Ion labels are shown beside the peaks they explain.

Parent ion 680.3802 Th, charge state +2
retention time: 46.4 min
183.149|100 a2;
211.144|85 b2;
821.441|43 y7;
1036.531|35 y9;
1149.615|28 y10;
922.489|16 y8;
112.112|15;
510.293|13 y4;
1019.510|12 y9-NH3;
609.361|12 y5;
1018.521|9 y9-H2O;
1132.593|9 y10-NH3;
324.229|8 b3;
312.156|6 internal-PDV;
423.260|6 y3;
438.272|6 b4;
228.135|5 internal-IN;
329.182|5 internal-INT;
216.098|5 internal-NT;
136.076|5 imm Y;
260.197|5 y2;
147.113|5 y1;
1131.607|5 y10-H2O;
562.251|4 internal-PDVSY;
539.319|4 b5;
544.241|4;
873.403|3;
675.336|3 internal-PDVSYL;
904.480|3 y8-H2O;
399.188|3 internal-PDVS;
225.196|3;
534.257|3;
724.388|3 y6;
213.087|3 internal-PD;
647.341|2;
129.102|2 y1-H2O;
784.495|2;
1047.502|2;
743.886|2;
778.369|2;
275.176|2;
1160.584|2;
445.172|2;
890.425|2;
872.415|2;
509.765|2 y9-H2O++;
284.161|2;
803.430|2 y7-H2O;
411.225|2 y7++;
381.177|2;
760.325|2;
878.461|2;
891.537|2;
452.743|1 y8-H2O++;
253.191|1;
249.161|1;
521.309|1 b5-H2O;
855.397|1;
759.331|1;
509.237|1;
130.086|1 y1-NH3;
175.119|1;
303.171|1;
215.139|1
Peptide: [+26.0157]-ALINTPDVSYLK
How sure: 80%
Measured neutral mass: 1358.746 Da

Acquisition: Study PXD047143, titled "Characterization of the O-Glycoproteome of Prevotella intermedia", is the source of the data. The sample was prepared from Prevotella intermedia ATCC 25611 = DSM 20706. Sample conditions: strain: ATCC 25611. The digesting enzyme was trypsin. Mass spectrometer used: Orbitrap Fusion Lumos.